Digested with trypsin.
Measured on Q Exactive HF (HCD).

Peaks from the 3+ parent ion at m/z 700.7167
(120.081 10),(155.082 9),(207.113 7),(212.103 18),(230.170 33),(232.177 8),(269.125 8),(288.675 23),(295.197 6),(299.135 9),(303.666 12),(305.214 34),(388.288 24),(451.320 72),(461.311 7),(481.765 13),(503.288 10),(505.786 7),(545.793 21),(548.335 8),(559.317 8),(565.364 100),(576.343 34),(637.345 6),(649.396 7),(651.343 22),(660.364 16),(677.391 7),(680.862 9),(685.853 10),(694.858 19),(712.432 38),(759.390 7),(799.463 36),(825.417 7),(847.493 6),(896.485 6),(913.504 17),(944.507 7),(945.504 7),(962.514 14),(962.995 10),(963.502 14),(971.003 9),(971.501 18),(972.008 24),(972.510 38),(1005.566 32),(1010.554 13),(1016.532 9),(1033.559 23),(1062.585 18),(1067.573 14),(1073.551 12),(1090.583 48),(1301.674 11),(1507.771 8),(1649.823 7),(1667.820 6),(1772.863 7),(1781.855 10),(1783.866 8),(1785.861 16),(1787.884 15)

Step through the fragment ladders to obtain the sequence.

Precursor m/z = 700.7167, charge = 3+, neutral mass = 2099.128 Da.

Stepping through the y ions from the C-terminus, beginning from water plus a proton (19.018):
y1 451.320: +432.302 = K(+304.21)
y2 565.364: +114.044 = N
y3 712.432: +147.068 = F
y4 799.463: +87.031 = S
y5 913.504: +114.041 = N
y6 1010.554: +97.050 = P
y7 1067.573: +57.019 = G
Gap from the last y ion to MH+: 1032.56 = unidentified residues

Beginning at a proton (1.007), read the b ions from the N-terminus:
b1 461.311: +460.304 = R with the terminal +304.21
b2 576.343: +115.032 = D
b3 677.391: +101.048 = T
b(n) 962.514: +285.123 = unidentified residues
b(n) 1033.559: +71.045 = A
b(n) 1090.583: +57.024 = G
b(n) 1301.674: +211.091 = a gap that could be N + P
b(n) 1649.823: +348.149 = unidentified residues
How far from the last b ion to MH+ minus water? 432.30 = K(+304.21)

Result: [TMTpro]-RDT[285.123]AGPNSFNK[TMTpro], incomplete where a mass is shown.

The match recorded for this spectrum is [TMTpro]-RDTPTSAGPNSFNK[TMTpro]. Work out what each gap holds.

The gap of 285.123 is PTS, calculated 285.132.
Peptide mass: 2099.126 Da (calculated).

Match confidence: firm, 99%
Labelled peaks:
* 120.08 = Imm-F
* 155.08 = internal GP
* 212.10 = internal PN
* 269.13 = internal GPN
* 288.68 = b2^2
* 299.14 = internal PNS
* 305.21 = cleaved tag
* 451.32 = y1
* 461.31 = b1
* 481.77 = b6^2
* 505.79 = y6^2
* 545.79 = b8^2
* 548.34 = y2-NH3
* 559.32 = b2-NH3
* 565.36 = y2
* 576.34 = b2
* 649.40 = a3
* 651.34 = b10^2
* 660.36 = b3-NH3
* 677.39 = b3
* 685.85 = b11-H2O^2
* 694.86 = b11^2
* 712.43 = y3
* 759.39 = b12-H2O^2
* 799.46 = y4
* 825.42 = b13^2
* 896.49 = y5-NH3
* 913.50 = y5
* 944.51 = b6-H2O
* 945.50 = b6-NH3
* 962.51 = b6
* 1005.57 = a7
* 1010.55 = y6
* 1016.53 = b7-NH3
* 1033.56 = b7
* 1062.59 = a8
* 1067.57 = y7
* 1073.55 = b8-NH3
* 1090.58 = b8
* 1301.67 = b10
* 1507.77 = y12-NH3
* 1649.82 = b13